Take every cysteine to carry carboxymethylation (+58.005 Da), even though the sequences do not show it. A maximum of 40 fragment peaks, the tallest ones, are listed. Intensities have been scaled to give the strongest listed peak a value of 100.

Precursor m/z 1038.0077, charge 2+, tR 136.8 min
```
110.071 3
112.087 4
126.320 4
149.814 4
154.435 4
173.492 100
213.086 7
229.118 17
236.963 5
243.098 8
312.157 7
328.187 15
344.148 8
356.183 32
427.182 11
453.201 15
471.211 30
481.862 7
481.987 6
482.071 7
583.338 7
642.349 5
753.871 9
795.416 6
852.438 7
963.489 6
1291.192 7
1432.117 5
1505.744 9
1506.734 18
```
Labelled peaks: y4+ at 583.338 | y6+ +PD at 795.416 | y7+ +G at 852.438 | y13+ at 1505.744 | b2+ +[Formyl]-VD at 243.098 | b3+ +I at 356.183 | b4+ +D at 471.211 | b4-H2O+ at 453.201 | a3+ at 328.187 | int DVP at 312.157 | int DID at 344.148 | int DVPD at 427.182 | imm H at 110.071
ID: [Formyl]-VDIDVPDVDVQGPDWHLK (40%)
Measured neutral mass: 2074.001 Da

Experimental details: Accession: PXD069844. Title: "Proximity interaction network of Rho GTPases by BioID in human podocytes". Source species: Homo sapiens. Sample conditions: material: immortalized podocytes, streptavidin pulldown. Proteolysis was carried out with trypsin. MS used: Orbitrap Fusion.